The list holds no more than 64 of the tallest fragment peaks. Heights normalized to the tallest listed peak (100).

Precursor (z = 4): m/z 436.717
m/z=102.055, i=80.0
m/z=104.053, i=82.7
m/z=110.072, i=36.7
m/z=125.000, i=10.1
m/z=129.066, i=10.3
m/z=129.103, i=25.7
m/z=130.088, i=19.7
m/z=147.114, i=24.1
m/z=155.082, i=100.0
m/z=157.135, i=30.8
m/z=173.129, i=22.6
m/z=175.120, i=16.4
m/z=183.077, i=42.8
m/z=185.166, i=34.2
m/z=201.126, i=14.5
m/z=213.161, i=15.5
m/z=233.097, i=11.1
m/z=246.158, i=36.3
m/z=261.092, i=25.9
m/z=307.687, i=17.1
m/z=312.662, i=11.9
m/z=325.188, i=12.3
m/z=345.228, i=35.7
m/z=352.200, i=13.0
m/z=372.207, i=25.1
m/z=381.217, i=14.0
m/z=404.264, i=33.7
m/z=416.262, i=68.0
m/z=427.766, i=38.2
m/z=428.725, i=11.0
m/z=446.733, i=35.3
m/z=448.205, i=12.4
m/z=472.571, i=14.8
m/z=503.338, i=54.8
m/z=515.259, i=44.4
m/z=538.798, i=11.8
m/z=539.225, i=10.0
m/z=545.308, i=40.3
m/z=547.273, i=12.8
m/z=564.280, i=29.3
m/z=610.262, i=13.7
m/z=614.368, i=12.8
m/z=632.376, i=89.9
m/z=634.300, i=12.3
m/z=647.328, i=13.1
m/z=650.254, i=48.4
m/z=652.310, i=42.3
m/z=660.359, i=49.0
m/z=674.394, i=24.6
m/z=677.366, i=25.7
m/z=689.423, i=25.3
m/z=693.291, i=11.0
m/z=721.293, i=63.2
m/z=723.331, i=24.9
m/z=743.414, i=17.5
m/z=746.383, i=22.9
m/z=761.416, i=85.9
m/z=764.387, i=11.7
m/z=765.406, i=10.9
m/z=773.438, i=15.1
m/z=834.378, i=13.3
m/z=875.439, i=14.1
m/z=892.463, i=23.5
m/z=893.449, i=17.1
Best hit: EAGAHSDALMEEVTRK
Confidence: 99%
Mods: none
Intensity explained: 55%
Bond coverage: 9 of 15
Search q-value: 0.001
Residues the ladder does not order: E1-A2, G3-A4, H5-D7, A8-L9, T14-R15
Fragment annotation:
m/z=102.055, i=80.0, id=a1
m/z=104.053, i=82.7, id=immonium M
m/z=110.072, i=36.7, id=immonium H
m/z=125.000, i=10.1, id=?
m/z=129.066, i=10.3, id=internal AG
m/z=129.103, i=25.7, id=y1-18
m/z=130.088, i=19.7, id=y1-17
m/z=147.114, i=24.1, id=y1
m/z=155.082, i=100.0, id=?
m/z=157.135, i=30.8, id=?
m/z=173.129, i=22.6, id=internal VT-28
m/z=175.120, i=16.4, id=?
m/z=183.077, i=42.8, id=b2-18
m/z=185.166, i=34.2, id=?
m/z=201.126, i=14.5, id=internal VT
m/z=213.161, i=15.5, id=?
m/z=233.097, i=11.1, id=internal ME-28
m/z=246.158, i=36.3, id=?
m/z=261.092, i=25.9, id=internal ME
m/z=307.687, i=17.1, id=y5-18(2+)
m/z=312.662, i=11.9, id=?
m/z=325.188, i=12.3, id=?
m/z=345.228, i=35.7, id=?
m/z=352.200, i=13.0, id=?
m/z=372.207, i=25.1, id=y6-18(2+)
m/z=381.217, i=14.0, id=y6(2+)
m/z=404.264, i=33.7, id=y3
m/z=416.262, i=68.0, id=?
m/z=427.766, i=38.2, id=?
m/z=428.725, i=11.0, id=?
m/z=446.733, i=35.3, id=y7(2+)
m/z=448.205, i=12.4, id=b5-18
m/z=472.571, i=14.8, id=y12(3+)
m/z=503.338, i=54.8, id=y4
m/z=515.259, i=44.4, id=y14(3+)
m/z=538.798, i=11.8, id=y9(2+)
m/z=539.225, i=10.0, id=?
m/z=545.308, i=40.3, id=?
m/z=547.273, i=12.8, id=?
m/z=564.280, i=29.3, id=?
m/z=610.262, i=13.7, id=?
m/z=614.368, i=12.8, id=y5-18
m/z=632.376, i=89.9, id=y5
m/z=634.300, i=12.3, id=?
m/z=647.328, i=13.1, id=?
m/z=650.254, i=48.4, id=b7-18
m/z=652.310, i=42.3, id=?
m/z=660.359, i=49.0, id=?
m/z=674.394, i=24.6, id=?
m/z=677.366, i=25.7, id=?
m/z=689.423, i=25.3, id=?
m/z=693.291, i=11.0, id=?
m/z=721.293, i=63.2, id=b8-18
m/z=723.331, i=24.9, id=?
m/z=743.414, i=17.5, id=y6-18
m/z=746.383, i=22.9, id=?
m/z=761.416, i=85.9, id=y6
m/z=764.387, i=11.7, id=?
m/z=765.406, i=10.9, id=?
m/z=773.438, i=15.1, id=?
m/z=834.378, i=13.3, id=b9-18
m/z=875.439, i=14.1, id=y7-17
m/z=892.463, i=23.5, id=y7
m/z=893.449, i=17.1, id=?

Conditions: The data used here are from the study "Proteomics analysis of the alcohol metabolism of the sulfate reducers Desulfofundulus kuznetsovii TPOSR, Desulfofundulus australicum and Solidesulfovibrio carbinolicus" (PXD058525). Recorded for this sample: material: cells; genotype: wild type; treatment: electron donor: methanol; dose: 20 mM; medium: sulfate basal medium with cobalt and vitamin B12; time: mid-exponential phase. enzyme=trypsin. Data were collected with HCD fragmentation on Orbitrap Exploris 480.